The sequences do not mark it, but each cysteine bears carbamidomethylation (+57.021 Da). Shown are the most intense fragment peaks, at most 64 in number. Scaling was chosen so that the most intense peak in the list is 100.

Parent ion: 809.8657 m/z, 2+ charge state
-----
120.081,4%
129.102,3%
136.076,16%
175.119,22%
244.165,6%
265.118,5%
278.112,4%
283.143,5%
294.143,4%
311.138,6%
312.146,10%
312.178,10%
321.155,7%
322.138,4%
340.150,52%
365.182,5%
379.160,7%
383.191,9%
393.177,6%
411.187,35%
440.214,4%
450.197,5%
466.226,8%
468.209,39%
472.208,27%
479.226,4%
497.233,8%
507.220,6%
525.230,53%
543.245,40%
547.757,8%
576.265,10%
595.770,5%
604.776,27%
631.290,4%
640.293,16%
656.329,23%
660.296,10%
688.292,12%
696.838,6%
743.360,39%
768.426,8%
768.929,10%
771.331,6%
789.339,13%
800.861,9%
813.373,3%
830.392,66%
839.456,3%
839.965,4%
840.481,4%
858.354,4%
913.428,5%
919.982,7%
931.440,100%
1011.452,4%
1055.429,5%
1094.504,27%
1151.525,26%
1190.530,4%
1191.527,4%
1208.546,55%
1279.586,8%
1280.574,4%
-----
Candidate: (-17.03)-QDLAGGYTSSLACHR [confident]
Molecular formula: C67H103N21O24S
Calculated monoisotopic mass: 1617.7206 Da
Cleavages seen: 13 of 14
From protein: CDK-activating kinase assembly factor MAT1 (MNAT1, P51948)
Protein positions: 281-295
Assigned peaks: 931.440 [y8]; 830.392 [y7]; 1208.546 [y11]; 525.230 [b6]; 340.150 [b3]; 543.245 [y4]; 743.360 [y6]; 468.209 [b5]; 411.187 [b4]; 472.208 [y3]; 1094.504 [y9]; 604.776 [y11^2]; 1151.525 [y10]; 656.329 [y5]; 175.119 [y1]; 136.076 [Imm-Y]; 640.293 [y12^2]; 789.339 [b8]; 688.292 [b7]; 312.178 [y2]; 576.265 [y10^2]; 660.296 [a7]; 800.861 [p-18^2]; 383.191 [a4]; 547.757 [y9^2]; 1279.586 [y12]; 497.233 [a6]; 466.226 [y8^2]; 379.160 [internal GGYT]; 696.838 [y13^2]; 393.177 [b4-18]; 507.220 [b6-18]; 771.331 [b8-18]; 450.197 [b5-18]; 913.428 [y8-18]; 595.770 [y11-18^2]; 265.118 [internal YT]; 1191.527 [y11-17]; 322.138 [b3-18]; 631.290 [y12-18^2]; 440.214 [a5]; 858.354 [b9-18]; 278.112 [internal GGY]; 1190.530 [y11-18]; 813.373 [y7-17]

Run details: Sample source (organism): Homo sapiens. Recorded for this sample: run type: fraction series; strain: Hep3B; material: cells; health: hepatocellular carcinoma; method: Q Exactive, data-dependent LC-MS/MS; fraction: fraction 3. The method of fragmentation was HCD.